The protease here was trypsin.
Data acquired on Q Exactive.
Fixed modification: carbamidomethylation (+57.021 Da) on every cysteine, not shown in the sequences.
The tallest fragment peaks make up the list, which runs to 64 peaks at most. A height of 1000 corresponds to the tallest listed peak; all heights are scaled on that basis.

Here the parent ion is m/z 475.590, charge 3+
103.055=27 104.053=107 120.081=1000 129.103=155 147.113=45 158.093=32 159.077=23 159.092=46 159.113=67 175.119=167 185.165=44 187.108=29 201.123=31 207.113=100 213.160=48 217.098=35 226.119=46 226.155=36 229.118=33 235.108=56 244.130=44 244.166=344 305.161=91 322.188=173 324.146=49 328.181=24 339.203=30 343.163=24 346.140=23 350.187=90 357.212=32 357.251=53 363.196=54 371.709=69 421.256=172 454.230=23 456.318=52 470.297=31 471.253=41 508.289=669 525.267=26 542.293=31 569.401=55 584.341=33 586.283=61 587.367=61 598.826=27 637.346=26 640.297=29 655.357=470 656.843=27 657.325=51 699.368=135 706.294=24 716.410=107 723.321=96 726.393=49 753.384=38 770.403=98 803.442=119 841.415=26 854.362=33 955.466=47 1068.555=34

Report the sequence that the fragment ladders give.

A neutral mass of 1423.748 Da follows from the precursor at m/z 475.590 with charge 3+.

y ions in order from the C-terminus, measured from water plus a proton (19.018):
y1 175.119: +156.101 = R
y2 322.188: +147.069 = F
y3 421.256: +99.068 = V
y4 508.289: +87.033 = S
y5 655.357: +147.068 = F
y6 726.393: +71.036 = A
y7 841.415: +115.022 = D
y8 955.466: +114.051 = N
y9 1068.555: +113.089 = L/I
From the last y ion up to MH+: 356.20 = an unread stretch

Starting from a proton (1.007), the b series reads from the N-terminus:
b2 229.118: +228.111 = maybe D + L/I, or E + V, or M + P; order not shown
b3 357.212: +128.094 = K
b4 470.297: +113.085 = L/I
b5 584.341: +114.044 = N
b6 699.368: +115.027 = D
b7 770.403: +71.035 = A

Reading, N- to C-terminus: [228.111 Da]KLNDAFSVFR (unresolved stretches are given as masses). Leu and Ile weigh the same, so both are written L.

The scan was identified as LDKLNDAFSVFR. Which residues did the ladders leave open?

LD weighs 228.111, for the gap of 228.111.
Its calculated mass is 1423.746 Da, and the precursor gives 1423.748.

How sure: very strong
Interpreted peaks:
175.12  y1
322.19  y2
421.26  y3
508.29  y4
655.36  y5
328.18  y5^2
726.39  y6
841.42  y7
955.47  y8
1068.56  y9
598.83  y10^2
229.12  b2
357.21  b3
470.30  b4
584.34  b5
699.37  b6
350.19  b6^2
770.40  b7
158.09  y1-NH3
305.16  y2-NH3
637.35  y5-H2O
339.20  b3-H2O
753.38  b7-NH3
201.12  a2
159.11  internal SV-CO
187.11  internal SV
207.11  internal FS-CO
217.10  internal FS-H2O
235.11  internal FS
244.13  internal DK
343.16  internal LND
471.25  internal DKLN
120.08  imm F